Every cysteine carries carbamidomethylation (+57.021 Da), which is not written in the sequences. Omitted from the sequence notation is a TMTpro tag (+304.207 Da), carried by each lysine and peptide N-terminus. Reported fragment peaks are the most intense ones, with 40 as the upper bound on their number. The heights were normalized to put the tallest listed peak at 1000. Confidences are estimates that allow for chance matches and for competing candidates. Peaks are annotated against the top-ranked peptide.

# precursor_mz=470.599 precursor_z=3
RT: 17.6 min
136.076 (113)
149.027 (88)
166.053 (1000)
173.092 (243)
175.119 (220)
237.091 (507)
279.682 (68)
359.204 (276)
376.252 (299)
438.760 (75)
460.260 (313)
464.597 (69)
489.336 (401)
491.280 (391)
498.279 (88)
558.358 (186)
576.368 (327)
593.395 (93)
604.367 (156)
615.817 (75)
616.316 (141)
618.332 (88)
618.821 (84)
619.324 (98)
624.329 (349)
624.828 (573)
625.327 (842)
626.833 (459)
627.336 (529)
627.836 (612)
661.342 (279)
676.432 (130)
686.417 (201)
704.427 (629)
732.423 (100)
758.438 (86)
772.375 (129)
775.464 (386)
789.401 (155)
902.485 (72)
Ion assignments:
704.427: a4
491.280: b2
576.368: a3
460.260: y7^2+
661.342: y5-17
359.204: y3
175.119: y1
604.367: b3
789.401: y6-17
136.076: imm(Y)
732.423: b4
498.279: y4-17
902.485: y7-17
464.597: p-18^3+
Candidates:
#1 GELQYRPSR (firm, 99%)
Elemental formula: C55[13C]7H101N17[15N]2O18; Theoretical neutral mass: 1408.7748 Da; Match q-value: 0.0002; Observed mass: 1408.775 Da; Residues the ladder does not order: G1-E2, Y5-R6, P7-S8

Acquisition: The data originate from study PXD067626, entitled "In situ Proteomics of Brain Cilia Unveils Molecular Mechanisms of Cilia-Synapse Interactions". Taxonomy: Mus musculus. Recorded for this sample: extract: streptavidin-enriched biotinylated proteins; fraction: fraction 5. Protein digestion was performed with trypsin. Fragmented using HCD.